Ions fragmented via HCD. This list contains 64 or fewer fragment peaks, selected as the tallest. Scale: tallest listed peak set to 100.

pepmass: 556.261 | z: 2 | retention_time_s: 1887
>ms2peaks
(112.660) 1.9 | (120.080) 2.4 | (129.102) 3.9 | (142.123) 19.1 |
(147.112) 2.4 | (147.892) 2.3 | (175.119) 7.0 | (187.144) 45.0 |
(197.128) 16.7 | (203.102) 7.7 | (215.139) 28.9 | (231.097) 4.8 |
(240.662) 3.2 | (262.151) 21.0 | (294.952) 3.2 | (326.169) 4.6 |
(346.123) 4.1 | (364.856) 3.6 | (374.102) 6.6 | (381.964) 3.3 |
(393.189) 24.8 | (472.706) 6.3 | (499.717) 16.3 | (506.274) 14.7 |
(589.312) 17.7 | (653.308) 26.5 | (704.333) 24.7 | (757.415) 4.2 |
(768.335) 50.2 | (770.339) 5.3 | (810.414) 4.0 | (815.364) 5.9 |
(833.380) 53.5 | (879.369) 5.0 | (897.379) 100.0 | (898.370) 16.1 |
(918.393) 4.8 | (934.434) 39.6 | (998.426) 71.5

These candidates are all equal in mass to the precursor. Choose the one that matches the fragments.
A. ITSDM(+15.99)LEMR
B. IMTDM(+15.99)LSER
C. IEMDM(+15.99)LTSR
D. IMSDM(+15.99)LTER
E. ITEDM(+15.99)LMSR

E, which is ITEDM(+15.99)LMSR. The b and y ion matches total 5 for A, 3 for B, 4 for C, 3 for D and 10 for E.

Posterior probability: 0.99
Ion assignments: 175.12 [y1]; 262.15 [y2]; 393.19 [y3]; 506.27 [y4]; 653.31 [y5]; 768.34 [y6]; 897.38 [y7]; 998.43 [y8]; 499.72 [y8++]; 215.14 [b2]; 589.31 [y5-CH4SO]; 704.33 [y6-CH4SO]; 833.38 [y7-CH4SO]; 879.37 [y7-H2O]; 934.43 [y8-CH4SO]; 197.13 [b2-H2O]; 326.17 [b3-H2O]; 187.14 [a2]; 203.10 [int(TE-CO)]; 231.10 [int(TE)]; 346.12 [int(TED)]